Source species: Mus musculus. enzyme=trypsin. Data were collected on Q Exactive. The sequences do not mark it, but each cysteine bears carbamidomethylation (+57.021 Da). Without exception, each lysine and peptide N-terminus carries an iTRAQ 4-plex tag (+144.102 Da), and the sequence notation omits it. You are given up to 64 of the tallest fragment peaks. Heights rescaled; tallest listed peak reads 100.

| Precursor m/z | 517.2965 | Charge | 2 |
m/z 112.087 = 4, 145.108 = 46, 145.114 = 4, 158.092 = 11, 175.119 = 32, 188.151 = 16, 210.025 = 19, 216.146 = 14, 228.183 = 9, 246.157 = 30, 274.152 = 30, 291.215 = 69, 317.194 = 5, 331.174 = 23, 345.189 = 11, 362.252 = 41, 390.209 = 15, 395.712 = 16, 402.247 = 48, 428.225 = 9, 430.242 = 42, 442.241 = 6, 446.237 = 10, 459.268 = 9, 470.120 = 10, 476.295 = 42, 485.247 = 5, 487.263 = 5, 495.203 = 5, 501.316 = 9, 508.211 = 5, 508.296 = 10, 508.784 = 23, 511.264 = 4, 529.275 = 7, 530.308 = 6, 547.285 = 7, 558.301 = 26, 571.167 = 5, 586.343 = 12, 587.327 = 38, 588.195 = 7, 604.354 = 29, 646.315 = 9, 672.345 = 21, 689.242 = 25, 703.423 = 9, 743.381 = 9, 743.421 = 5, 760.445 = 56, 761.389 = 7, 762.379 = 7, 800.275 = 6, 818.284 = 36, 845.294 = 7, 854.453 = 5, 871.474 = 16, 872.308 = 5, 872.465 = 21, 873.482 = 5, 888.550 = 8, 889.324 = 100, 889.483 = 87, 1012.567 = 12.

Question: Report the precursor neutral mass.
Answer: 1032.578 Da, i.e. (m/z − 1.00728) × 2.

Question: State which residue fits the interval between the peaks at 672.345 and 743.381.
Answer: For a gap of 71.036, the match is alanine (A), with residue mass 71.037.

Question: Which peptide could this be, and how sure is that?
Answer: {"EGVQNAK": 0.99}

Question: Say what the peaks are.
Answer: {"intact tag": 145.11, "a1": 246.16, "b1": 274.15, "y1": 291.22, "b2": 331.17, "y2": 362.25, "a3": 402.25, "b3": 430.24, "y3-NH3": 459.27, "y3": 476.30, "prec-H2O(2+)": 508.30, "prec-NH3(2+)": 508.78, "a4": 530.31, "b4": 558.30, "y4-H2O": 586.34, "y4-NH3": 587.33, "y4": 604.35, "b5": 672.35, "y5": 703.42, "b6": 743.38, "y6-NH3": 743.42, "y6": 760.45}

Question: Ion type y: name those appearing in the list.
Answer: y1, y2, y3, y4, y5 and y6.

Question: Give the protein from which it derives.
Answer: Hexokinase-1 (Hk1, P17710), residues 403 to 409.

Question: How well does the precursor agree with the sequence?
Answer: Using the theoretical m/z of 517.2976, one obtains an error of -2.2 ppm.